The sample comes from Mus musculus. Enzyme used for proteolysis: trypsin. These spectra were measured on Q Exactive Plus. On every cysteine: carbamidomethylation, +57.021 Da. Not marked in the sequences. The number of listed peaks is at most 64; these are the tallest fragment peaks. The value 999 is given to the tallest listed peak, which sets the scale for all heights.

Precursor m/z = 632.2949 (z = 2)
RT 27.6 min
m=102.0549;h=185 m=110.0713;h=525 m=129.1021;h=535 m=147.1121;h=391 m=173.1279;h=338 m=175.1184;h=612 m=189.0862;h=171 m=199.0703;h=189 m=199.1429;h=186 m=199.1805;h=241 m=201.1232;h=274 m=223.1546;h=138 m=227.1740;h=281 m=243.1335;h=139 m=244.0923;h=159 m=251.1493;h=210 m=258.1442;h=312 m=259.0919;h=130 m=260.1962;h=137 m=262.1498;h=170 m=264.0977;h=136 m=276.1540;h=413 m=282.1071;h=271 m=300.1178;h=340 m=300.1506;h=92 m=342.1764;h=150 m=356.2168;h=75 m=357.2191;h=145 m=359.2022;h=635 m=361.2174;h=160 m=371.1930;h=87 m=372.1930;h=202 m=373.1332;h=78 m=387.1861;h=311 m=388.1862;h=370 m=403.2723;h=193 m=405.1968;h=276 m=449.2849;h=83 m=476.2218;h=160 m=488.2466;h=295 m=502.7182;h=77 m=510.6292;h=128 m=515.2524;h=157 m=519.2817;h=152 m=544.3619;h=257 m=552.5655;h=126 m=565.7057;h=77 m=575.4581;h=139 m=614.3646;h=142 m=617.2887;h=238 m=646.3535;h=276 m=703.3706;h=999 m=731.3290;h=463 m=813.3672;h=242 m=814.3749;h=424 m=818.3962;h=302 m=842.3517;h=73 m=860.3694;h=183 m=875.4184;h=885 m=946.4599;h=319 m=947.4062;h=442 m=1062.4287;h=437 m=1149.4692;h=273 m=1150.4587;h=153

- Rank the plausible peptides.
  ESTAGDGPSTVSR (99%)

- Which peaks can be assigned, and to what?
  {"175.1184": "y1", "262.1498": "y2", "361.2174": "y3", "646.3535": "y6", "703.3706": "y7", "818.3962": "y8", "875.4184": "y9", "946.4599": "y10", "515.2524": "y11-H2O 2+", "199.0703": "b2-H2O", "300.1178": "b3-H2O", "102.0549": "a1", "189.0862": "a2", "244.0923": "internal-AGD"}

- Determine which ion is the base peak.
  For m/z 703.3706, the assignment is y7: the last 7 residues (GPSTVSR), charge 1+.

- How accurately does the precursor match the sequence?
  The mass error is +1.1 ppm, as the calculated m/z is 632.2942.

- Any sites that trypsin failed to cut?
  No site was missed.